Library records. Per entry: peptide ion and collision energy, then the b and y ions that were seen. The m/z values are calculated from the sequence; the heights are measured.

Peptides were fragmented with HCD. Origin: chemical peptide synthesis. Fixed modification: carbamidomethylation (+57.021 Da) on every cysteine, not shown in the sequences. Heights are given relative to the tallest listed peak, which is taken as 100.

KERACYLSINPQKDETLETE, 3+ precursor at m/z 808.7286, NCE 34
[148.060] 72.0 y1
[249.108] 100.0 y2
[378.151] 3.0 y3
[404.692] 8.0 b6^2
[414.246] 3.0 b3
[461.234] 12.0 b7^2
[485.283] 3.0 b4
[504.750] 24.0 b8^2
[561.292] 11.0 b9^2
[618.314] 21.0 b10^2
[645.314] 5.0 b5
[666.840] 3.0 b11^2
[730.869] 3.0 b12^2
[808.377] 21.0 b6
[808.904] 10.0 y14^2
[852.430] 10.0 b14^2
[916.952] 7.0 b15^2
[921.461] 20.0 b7
[967.475] 8.0 b16^2
[1008.493] 19.0 b8
[1024.017] 7.0 b17^2
[1088.539] 5.0 b18^2
[1121.577] 20.0 b9
[1189.558] 8.0 y10
[1235.620] 42.0 b10
[1332.673] 3.0 b11
[1460.731] 3.0 b12

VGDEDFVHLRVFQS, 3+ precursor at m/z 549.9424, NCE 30
[106.050] 1.0 y1
[157.097] 8.0 b2
[234.108] 4.0 y2
[272.124] 2.0 b3
[381.177] 2.0 y3
[443.748] 6.0 y7^2
[493.283] 2.0 y8^2
[566.817] 6.0 y9^2
[584.791] 4.0 b10^2
[624.330] 6.0 y10^2
[636.346] 11.0 y5
[663.262] 4.0 b6
[688.852] 10.0 y11^2
[746.365] 22.0 y12^2
[749.430] 13.0 y6
[771.889] 2.0 b13^2
[774.876] 100.0 y13^2
[886.489] 23.0 y7
[985.558] 7.0 y8
[1132.626] 2.0 y9
[1168.575] 2.0 b10
[1247.653] 1.0 y10

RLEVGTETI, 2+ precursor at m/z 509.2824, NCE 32
[132.102] 42.0 y1
[233.150] 42.0 y2
[399.235] 16.0 b3
[443.735] 8.0 b8^2
[498.303] 13.0 b4
[555.325] 17.0 b5
[656.373] 29.0 b6
[785.415] 100.0 b7
[886.463] 33.0 b8

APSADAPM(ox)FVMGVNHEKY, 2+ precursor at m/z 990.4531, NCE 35
[169.097] 45.0 b2
[256.129] 67.0 b3
[310.176] 24.0 y2
[327.166] 23.0 b4
[439.219] 12.0 y3
[442.193] 100.0 b5
[513.230] 38.0 b6
[576.278] 33.0 y4
[610.283] 6.0 b7
[685.815] 4.0 y11^2
[690.321] 43.0 y5
[734.342] 15.0 y12^2
[769.860] 4.0 y13^2
[789.389] 11.0 y6
[846.410] 46.0 y7
[977.451] 54.0 y8
[1003.455] 5.0 b10
[1076.519] 23.0 y9
[1223.588] 30.0 y10
[1467.676] 26.0 y12
[1538.713] 5.0 y13
[1653.740] 6.0 y14